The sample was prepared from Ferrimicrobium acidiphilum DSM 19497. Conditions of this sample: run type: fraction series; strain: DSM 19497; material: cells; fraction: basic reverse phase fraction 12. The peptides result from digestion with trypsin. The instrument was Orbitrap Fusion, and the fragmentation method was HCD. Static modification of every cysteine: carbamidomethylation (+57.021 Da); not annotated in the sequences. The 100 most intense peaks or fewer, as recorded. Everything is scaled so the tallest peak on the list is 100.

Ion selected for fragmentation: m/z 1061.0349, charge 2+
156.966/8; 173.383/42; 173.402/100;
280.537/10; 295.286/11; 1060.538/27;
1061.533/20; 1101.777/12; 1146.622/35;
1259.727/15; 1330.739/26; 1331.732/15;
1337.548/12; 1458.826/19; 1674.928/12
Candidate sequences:
* GEEEAFQAINVELFNAIAR (prob. 60%)
* another sequence or form (prob. 40%)
Neutral mass: 2120.055 Da
What each peak is:
y10	1146.622
y11	1259.727
y12	1330.739
y12 isotope	1331.732
y13	1458.826